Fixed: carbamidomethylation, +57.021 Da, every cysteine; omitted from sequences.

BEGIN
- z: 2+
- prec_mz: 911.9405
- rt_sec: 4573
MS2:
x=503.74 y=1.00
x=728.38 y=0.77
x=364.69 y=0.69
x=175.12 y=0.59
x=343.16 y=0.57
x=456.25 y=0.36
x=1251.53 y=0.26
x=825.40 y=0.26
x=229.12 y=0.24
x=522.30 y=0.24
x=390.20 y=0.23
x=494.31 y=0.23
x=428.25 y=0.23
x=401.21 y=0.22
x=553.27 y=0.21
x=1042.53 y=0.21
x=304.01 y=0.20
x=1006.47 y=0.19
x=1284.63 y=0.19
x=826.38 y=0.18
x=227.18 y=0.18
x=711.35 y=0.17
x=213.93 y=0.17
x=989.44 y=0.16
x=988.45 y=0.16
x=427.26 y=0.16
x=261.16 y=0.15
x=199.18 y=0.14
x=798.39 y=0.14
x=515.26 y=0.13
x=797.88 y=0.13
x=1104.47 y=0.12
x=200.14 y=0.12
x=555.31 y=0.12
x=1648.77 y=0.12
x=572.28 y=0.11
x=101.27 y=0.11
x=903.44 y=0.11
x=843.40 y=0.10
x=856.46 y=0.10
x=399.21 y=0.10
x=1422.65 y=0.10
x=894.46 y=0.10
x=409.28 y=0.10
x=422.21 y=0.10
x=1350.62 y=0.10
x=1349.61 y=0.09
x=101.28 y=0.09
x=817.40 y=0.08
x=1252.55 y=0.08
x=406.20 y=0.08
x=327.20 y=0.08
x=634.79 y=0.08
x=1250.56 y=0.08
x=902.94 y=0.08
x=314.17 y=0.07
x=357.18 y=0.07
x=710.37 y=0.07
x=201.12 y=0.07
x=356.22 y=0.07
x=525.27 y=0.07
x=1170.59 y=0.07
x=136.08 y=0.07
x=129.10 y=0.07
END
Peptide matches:
  VENIVFDYN[Deamidated]GRNPER (confidence 99%)
PTMs: deamidation on N9
Precursor mass error: +1.0 ppm
Explained intensity: 61%
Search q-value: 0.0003
Precursor neutral mass: 1821.866 Da
Order not fixed by the main ion series: V1-E2, F6-D7, G10-R11, P13-E14
Fragment ions: 175.12 = y1, 401.21 = y3, 515.26 = y4, 728.38 = y6, 843.40 = y7, 422.21 = y7++, 1006.47 = y8, 503.74 = y8++, 634.79 = y10++, 797.88 = y13++, 229.12 = b2, 343.16 = b3, 456.25 = b4, 555.31 = b5, 817.40 = b7, 1422.65 = b12, 1648.77 = b14, 710.37 = y6-H2O, 711.35 = y6-NH3, 825.40 = y7-H2O, 826.38 = y7-NH3, 988.45 = y8-H2O, 989.44 = y8-NH3, 1104.47 = y9-NH3, 1250.56 = y10-H2O, 1251.53 = y10-NH3, 1349.61 = y11-H2O, 1350.62 = y11-NH3, 201.12 = a2, 902.94 = parent-H2O++, 903.44 = parent-NH3++, 327.20 = internal NIV, 357.18 = internal ENI, 136.08 = imm Y, 798.39 = y13++ isotope

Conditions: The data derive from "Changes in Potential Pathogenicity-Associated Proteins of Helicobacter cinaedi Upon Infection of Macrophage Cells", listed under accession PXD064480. The sample under study is from Helicobacter cinaedi CCUG 18818 = ATCC BAA-847. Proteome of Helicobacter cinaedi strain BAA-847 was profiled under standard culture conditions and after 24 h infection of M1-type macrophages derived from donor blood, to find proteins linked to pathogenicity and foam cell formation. Experimental condition: strain: ATCC BAA-847. For digestion, trypsin was used. MS instrument: Q Exactive HF.